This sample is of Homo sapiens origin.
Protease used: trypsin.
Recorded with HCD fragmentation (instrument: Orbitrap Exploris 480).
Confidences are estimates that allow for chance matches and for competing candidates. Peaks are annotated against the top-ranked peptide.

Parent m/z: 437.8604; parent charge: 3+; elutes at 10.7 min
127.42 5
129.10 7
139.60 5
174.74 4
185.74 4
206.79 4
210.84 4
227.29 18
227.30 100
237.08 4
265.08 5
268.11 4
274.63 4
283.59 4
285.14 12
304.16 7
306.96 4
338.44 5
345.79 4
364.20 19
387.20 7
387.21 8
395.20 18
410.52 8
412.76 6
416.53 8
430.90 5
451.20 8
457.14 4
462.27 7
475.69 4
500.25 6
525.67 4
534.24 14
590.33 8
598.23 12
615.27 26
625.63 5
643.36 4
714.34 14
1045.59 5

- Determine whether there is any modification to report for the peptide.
  Yes. On the peptide: oxidation on M7 and oxidation on M8.

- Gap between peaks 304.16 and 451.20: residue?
  The gap is 147.04, which matches methionine (M) with oxidation, residue mass 147.04.

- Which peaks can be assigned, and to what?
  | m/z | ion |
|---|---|
| 304.16 | y2 |
| 387.20 | y3-CH4SO |
| 416.53 | prec-CH4SO³⁺ |
| 451.20 | y3 |
| 500.25 | b4 |
| 534.24 | y4-CH4SO |
| 598.23 | y4 |
| 615.27 | b5 |
| 714.34 | b6 |

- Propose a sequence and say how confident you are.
  DRVEDVM(ox)M(ox)ER
Probability correct: 99%

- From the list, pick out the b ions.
  b4, b5 and b6.

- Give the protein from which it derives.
  Laminin subunit beta-1 (LAMB1, P07942), residues 1354 to 1363.

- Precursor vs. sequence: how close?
  With a calculated m/z of 437.8604, the error comes to -0.1 ppm.